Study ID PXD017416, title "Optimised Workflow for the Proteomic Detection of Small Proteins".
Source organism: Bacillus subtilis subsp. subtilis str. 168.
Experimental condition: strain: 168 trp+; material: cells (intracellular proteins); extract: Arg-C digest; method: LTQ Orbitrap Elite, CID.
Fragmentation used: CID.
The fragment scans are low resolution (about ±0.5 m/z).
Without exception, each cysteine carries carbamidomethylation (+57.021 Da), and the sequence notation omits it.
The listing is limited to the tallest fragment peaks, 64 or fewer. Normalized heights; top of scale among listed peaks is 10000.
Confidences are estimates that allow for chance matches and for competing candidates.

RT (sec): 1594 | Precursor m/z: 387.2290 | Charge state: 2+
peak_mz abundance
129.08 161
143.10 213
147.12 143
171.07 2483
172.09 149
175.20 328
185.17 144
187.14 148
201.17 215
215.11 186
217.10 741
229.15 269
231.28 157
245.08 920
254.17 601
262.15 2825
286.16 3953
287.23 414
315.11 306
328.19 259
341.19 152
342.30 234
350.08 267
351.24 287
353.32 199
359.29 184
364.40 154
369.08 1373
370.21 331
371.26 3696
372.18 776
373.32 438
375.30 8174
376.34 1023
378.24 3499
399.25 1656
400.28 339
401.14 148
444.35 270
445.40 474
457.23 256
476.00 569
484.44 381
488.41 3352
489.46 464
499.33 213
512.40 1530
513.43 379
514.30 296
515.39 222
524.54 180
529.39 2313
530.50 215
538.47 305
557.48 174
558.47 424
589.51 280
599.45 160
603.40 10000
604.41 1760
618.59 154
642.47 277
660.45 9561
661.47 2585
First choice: IGDILSR, 0.75; or LGDIISR, 0.20
The sequence fits with Ile and with Leu.
Precursor neutral mass: 772.443 Da
Peaks accounted for (best match): 143.10 a2, 171.07 b2, 175.20 y1, 245.08 y2-17 or y4^2+, 262.15 y2, 286.16 b3, 375.30 y3, 376.34 y3 13C, 378.24 precursor-18^2+, 399.25 b4, 400.28 b4 13C, 488.41 y4, 489.46 y4 13C, 512.40 b5, 513.43 b5 13C, 603.40 y5, 604.41 y5 13C, 642.47 y6-18, 660.45 y6, 661.47 y6 13C